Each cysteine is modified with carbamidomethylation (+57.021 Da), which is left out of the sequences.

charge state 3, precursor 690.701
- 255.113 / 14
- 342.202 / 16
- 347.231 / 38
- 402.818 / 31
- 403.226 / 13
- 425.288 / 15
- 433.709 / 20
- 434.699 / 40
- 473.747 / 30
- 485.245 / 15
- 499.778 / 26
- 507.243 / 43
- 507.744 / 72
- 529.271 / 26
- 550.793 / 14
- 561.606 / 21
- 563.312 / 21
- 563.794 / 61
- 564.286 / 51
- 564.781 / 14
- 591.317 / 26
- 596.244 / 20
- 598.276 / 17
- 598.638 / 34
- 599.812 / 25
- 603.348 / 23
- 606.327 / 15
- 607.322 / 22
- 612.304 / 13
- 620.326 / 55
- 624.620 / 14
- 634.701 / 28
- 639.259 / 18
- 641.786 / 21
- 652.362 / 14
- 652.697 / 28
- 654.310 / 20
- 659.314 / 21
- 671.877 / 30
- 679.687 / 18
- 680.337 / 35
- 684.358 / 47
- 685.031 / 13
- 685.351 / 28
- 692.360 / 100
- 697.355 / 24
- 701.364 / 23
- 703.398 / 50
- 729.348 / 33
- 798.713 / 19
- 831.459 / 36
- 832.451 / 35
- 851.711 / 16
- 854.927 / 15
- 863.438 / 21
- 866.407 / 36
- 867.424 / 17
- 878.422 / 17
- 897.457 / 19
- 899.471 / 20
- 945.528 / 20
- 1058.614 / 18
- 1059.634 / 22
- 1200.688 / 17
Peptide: DRSELQHFIIQLQDSIK
Confidence in the match: 90%
Chemical formula: C91H148N26O29
Theoretical neutral mass: 2069.0906 Da
Cleavages seen: 8 of 16
Measured neutral mass: 2069.081 Da
Fragment matches:
- 255.113 / 14 "b2-NH3"
- 342.202 / 16 "unknown"
- 347.231 / 38 "y3"
- 402.818 / 31 "unknown"
- 403.226 / 13 "unknown"
- 425.288 / 15 "unknown"
- 433.709 / 20 "b7++"
- 434.699 / 40 "unknown"
- 473.747 / 30 "unknown"
- 485.245 / 15 "unknown"
- 499.778 / 26 "unknown"
- 507.243 / 43 "b8++"
- 507.744 / 72 "unknown"
- 529.271 / 26 "unknown"
- 550.793 / 14 "unknown"
- 561.606 / 21 "unknown"
- 563.312 / 21 "unknown"
- 563.794 / 61 "b9++"
- 564.286 / 51 "unknown"
- 564.781 / 14 "unknown"
- 591.317 / 26 "unknown"
- 596.244 / 20 "unknown"
- 598.276 / 17 "unknown"
- 598.638 / 34 "unknown"
- 599.812 / 25 "unknown"
- 603.348 / 23 "unknown"
- 606.327 / 15 "unknown"
- 607.322 / 22 "unknown"
- 612.304 / 13 "unknown"
- 620.326 / 55 "b10++"
- 624.620 / 14 "unknown"
- 634.701 / 28 "unknown"
- 639.259 / 18 "unknown"
- 641.786 / 21 "unknown"
- 652.362 / 14 "y16+++"
- 652.697 / 28 "y16+++ 13C"
- 654.310 / 20 "unknown"
- 659.314 / 21 "unknown"
- 671.877 / 30 "unknown"
- 679.687 / 18 "unknown"
- 680.337 / 35 "unknown"
- 684.358 / 47 "b11++"
- 685.031 / 13 "precursor-NH3+++"
- 685.351 / 28 "unknown"
- 692.360 / 100 "unknown"
- 697.355 / 24 "unknown"
- 701.364 / 23 "unknown"
- 703.398 / 50 "y6"
- 729.348 / 33 "b6"
- 798.713 / 19 "unknown"
- 831.459 / 36 "y7"
- 832.451 / 35 "unknown"
- 851.711 / 16 "unknown"
- 854.927 / 15 "unknown"
- 863.438 / 21 "unknown"
- 866.407 / 36 "b7"
- 867.424 / 17 "unknown"
- 878.422 / 17 "unknown"
- 897.457 / 19 "b15-NH3++"
- 899.471 / 20 "unknown"
- 945.528 / 20 "unknown"
- 1058.614 / 18 "unknown"
- 1059.634 / 22 "unknown"
- 1200.688 / 17 "unknown"

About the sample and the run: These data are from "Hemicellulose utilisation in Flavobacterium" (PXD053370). The sample was sourced from Flavobacterium sp. F52. Conditions of this sample: strain: DSM2064 (UW101); material: whole cells; medium: minimal A medium with xyloglucan. Proteins were proteolysed with trypsin. Measurements were performed with Orbitrap Fusion as the instrument.